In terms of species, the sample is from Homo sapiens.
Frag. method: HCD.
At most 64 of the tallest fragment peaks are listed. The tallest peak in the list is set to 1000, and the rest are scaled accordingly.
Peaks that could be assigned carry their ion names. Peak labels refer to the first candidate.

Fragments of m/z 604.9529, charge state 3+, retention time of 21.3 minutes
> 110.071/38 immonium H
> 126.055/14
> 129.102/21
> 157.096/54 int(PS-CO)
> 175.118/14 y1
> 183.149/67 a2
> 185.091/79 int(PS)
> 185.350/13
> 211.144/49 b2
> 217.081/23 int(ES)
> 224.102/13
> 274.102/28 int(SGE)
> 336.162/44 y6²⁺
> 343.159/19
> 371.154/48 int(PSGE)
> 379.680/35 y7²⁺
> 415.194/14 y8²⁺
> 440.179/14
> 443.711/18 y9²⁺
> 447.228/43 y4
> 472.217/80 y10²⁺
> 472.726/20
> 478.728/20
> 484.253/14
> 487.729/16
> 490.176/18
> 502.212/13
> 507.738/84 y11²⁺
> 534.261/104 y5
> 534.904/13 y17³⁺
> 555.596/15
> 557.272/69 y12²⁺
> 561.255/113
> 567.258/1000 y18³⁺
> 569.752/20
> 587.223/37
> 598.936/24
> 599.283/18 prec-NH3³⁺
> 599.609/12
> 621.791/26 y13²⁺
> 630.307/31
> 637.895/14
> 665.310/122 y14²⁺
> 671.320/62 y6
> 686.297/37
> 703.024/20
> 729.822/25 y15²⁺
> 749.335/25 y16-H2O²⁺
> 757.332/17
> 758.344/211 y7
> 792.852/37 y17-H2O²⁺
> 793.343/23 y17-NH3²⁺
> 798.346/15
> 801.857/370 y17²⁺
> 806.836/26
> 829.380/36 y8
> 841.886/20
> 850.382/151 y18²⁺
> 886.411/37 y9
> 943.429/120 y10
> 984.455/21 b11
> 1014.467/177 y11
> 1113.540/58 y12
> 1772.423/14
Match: IPSGESEVAGGASHSSGQR
Confidence in the match: 99%
Calculated monoisotopic mass: 1811.8398 Da
Precursor error: -1.6 ppm
Protein: Synemin (SYNM, O15061)
Residues: 1075-1093
Protein's organism: Homo sapiens
Stretches of unproven order: S3-G4, S16-Q18